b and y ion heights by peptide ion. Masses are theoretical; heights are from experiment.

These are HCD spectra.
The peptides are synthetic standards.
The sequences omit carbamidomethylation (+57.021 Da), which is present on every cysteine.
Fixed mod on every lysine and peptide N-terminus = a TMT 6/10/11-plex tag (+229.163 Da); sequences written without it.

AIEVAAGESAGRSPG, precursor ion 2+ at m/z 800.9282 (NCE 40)
* 173.09: 40 = y2
* 260.12: 14 = y3
* 301.21: 100 = b1
* 414.29: 41 = b2
* 416.23: 4 = y4
* 473.25: 5 = y5
* 543.33: 87 = b3
* 631.32: 26 = y7
* 642.40: 41 = b4
* 671.37: 11 = b12²⁺
* 713.44: 38 = b5
* 714.89: 2 = b13²⁺
* 760.36: 3 = y8
* 784.48: 19 = b6
* 817.38: 10 = y9
* 841.50: 12 = b7
* 888.42: 11 = y10
* 959.45: 20 = y11
* 970.54: 11 = b8
* 1057.57: 5 = b9
* 1058.52: 18 = y12
* 1128.61: 2 = b10
* 1185.63: 3 = b11
* 1187.57: 14 = y13
* 1300.65: 10 = y14

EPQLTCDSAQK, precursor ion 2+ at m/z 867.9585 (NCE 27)
* 359.21: 100 = b1
* 376.28: 20 = y1
* 456.27: 2 = b2
* 504.33: 10 = y2
* 575.37: 5 = y3
* 584.32: 10 = b3
* 662.40: 46 = y4
* 688.86: 54 = y10²⁺
* 697.41: 12 = b4
* 777.43: 6 = y5
* 798.46: 6 = b5
* 937.46: 12 = y6
* 958.49: 2 = b6
* 1038.51: 15 = y7
* 1073.51: 20 = b7
* 1151.59: 8 = y8
* 1160.55: 3 = b8
* 1231.58: 3 = b9
* 1359.64: 4 = b10
* 1376.70: 29 = y10

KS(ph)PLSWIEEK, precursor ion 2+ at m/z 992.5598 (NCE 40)
* 376.28: 100 = y1
* 505.32: 53 = y2
* 587.43: 66 = b1
* 634.36: 40 = y3
* 747.45: 25 = y4
* 933.52: 26 = y5
* 1020.56: 28 = y6
* 1230.69: 52 = y8

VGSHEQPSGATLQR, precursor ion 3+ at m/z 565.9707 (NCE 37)
* 175.12: 12 = y1
* 303.18: 3 = y2
* 305.68: 51 = b4²⁺
* 329.24: 3 = b1
* 370.20: 50 = b5²⁺
* 386.26: 7 = b2
* 415.23: 10 = y8²⁺
* 416.26: 3 = y3
* 434.23: 37 = b6²⁺
* 473.29: 41 = b3
* 482.76: 1 = b7²⁺
* 517.31: 9 = y4
* 588.35: 6 = y5
* 590.30: 1 = b10²⁺
* 610.35: 29 = b4
* 645.37: 22 = y6
* 732.40: 33 = y7
* 739.39: 28 = b5
* 829.45: 100 = y8
* 867.45: 10 = b6
* 957.51: 8 = y9
* 1051.54: 2 = b8
* 1086.55: 4 = y10